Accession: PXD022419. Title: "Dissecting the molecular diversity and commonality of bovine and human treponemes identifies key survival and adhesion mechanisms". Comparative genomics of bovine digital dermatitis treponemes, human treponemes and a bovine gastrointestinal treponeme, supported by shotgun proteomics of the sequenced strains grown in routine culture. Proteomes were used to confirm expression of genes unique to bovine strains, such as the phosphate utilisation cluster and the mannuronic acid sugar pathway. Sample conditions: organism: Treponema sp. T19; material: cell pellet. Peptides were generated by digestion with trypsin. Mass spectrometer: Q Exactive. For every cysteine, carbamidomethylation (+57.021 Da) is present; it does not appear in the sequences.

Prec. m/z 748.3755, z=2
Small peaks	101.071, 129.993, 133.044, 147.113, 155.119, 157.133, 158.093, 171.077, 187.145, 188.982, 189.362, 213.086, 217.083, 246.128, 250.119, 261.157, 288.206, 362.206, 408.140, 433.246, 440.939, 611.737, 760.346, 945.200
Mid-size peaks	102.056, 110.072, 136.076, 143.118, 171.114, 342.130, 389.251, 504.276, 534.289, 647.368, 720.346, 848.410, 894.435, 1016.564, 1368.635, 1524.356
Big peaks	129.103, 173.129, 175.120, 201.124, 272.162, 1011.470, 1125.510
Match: SLAVNYQSEDTLR
Probability correct: 0.99
Other possibilities: nothing close
PTMs: none
Chemical formula: C63H102N18O24
Monoisotopic mass: 1494.7314 Da
Mass error: +3.3 ppm
Bond coverage: 10 of 12
Order not fixed by the main ion series: S1-L2, S8-E9
What each peak is: b2 201.124; a2 173.129; y9 1125.510; b3 272.162; y1 175.120; y8 1011.470; Y immonium 136.076; y3 389.251; y7 848.410; y6 720.346; int(AV-CO) 143.118; int(AV) 171.114; E immonium 102.056; y4 504.276; Q immonium 101.071; y1-NH3 158.093; y2 288.206; int(SE) 217.083